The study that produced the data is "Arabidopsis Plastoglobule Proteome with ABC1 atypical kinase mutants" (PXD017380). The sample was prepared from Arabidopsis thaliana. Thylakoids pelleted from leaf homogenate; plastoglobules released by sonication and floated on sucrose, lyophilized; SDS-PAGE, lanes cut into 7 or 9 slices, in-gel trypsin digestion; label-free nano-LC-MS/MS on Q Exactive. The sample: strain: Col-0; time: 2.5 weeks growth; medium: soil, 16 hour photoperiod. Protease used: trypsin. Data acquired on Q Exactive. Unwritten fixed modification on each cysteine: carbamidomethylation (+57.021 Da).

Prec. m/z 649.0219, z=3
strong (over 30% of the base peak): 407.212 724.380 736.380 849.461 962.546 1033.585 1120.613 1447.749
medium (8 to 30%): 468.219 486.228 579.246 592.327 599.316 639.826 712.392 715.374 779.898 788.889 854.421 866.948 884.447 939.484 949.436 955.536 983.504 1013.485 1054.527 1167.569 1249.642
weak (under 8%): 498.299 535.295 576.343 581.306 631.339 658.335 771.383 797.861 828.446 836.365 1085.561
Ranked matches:
#1 VIGVEPTESAILSGGKPGPH 99%
Modifications: none
Monoisotopic mass: 1944.0316 Da
Precursor mass error: +6.3 ppm
Bonds covered: 11 of 19
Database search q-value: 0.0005
Organism: Arabidopsis thaliana
Fragment ions: 535.295 (y5), 592.327 (y6), 736.380 (y8), 849.461 (y9), 962.546 (y10), 1033.585 (y11), 1120.613 (y12), 1249.642 (y13), 1447.749 (y15), 724.380 (y15(2+)), 788.889 (y16(2+)), 866.948 (y18(2+)), 498.299 (b5), 983.504 (b10), 715.374 (y15-H2O(2+)), 779.898 (y16-H2O(2+))